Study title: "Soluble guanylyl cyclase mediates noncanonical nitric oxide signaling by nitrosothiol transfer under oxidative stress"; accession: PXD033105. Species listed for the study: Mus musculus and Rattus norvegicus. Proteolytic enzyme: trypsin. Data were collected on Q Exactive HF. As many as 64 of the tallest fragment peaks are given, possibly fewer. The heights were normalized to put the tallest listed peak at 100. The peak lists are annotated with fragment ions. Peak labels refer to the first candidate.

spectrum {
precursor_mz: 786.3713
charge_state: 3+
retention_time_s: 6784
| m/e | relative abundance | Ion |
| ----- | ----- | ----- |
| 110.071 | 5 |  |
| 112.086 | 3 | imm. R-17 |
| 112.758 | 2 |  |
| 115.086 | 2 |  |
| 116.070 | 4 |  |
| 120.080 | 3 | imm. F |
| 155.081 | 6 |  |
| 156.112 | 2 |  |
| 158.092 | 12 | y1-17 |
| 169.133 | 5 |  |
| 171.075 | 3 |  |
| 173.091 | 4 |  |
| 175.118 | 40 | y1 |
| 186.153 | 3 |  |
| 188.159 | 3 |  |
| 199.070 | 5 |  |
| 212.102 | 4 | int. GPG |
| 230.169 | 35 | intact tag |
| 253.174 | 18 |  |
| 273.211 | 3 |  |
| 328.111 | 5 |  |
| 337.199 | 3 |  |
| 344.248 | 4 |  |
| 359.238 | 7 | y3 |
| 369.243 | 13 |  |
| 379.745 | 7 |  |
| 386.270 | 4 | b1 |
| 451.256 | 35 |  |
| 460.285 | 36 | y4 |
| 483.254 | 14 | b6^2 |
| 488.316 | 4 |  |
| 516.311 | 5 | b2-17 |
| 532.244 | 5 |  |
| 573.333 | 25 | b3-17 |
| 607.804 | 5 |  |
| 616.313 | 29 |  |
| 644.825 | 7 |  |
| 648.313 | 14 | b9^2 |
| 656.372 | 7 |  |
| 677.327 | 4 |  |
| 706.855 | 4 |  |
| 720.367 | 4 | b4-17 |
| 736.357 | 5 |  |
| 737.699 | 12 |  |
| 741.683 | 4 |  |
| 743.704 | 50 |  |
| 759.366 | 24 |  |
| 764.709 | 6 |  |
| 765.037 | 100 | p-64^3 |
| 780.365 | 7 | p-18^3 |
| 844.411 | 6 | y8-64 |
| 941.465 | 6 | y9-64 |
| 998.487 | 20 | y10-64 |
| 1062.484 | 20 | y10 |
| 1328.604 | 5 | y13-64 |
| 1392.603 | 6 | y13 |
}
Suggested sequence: [+229.1629]-RFGM[+15.9949]LDTNDGPGM[+15.9949]EDTALR (prob. 90%)
Elemental formula: C94[13C]4H158N27[15N]O35S2
Calculated mass: 2356.0990 Da
Bond coverage: 6 of 18
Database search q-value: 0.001
Residues whose order the peaks leave open: F2-D6, T7-D9, G10-D15, A17-L18